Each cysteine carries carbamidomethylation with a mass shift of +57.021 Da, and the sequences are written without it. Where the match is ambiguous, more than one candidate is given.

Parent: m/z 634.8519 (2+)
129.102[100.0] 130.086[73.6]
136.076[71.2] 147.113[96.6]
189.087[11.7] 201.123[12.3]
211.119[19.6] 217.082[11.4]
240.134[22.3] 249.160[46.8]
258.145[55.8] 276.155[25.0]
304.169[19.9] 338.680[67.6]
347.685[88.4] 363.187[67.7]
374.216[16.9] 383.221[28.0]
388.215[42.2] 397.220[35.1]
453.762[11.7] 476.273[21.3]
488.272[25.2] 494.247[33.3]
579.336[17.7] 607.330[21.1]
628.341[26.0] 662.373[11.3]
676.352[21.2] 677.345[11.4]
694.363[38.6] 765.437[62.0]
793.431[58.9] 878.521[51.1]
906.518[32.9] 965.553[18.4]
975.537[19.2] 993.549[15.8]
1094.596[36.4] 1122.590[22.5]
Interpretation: AREHLSVLSEK [almost certain]
Formula: C54H93N17O18
Precursor mass error: +0.6 ppm
Intensity explained: 85%
Bond coverage: 7 of 10
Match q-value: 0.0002
Observed mass: 1267.689 Da
Peaks accounted for:
ion	m/z
y1	147.113
y2	276.155
y3	363.187
y4	476.273
y6	662.373
b4	494.247
b5	607.330
b5^2+	304.169
b6	694.363
b6^2+	347.685
b7	793.431
b7^2+	397.220
b8	906.518
b8^2+	453.762
b9	993.549
b10	1122.590
y1-H2O	129.102
y1-NH3	130.086
y2-H2O	258.145
b2-NH3	211.119
b6-H2O	676.352
b6-H2O^2+	338.680
b7-H2O^2+	388.215
b9-H2O	975.537
b9-H2O^2+	488.272
a5	579.336
a7	765.437
a8	878.521
a9	965.553
a10	1094.596
internal SE-CO	189.087
internal LS	201.123
internal SE	217.082

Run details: For digestion, trypsin was used. Run on Q Exactive.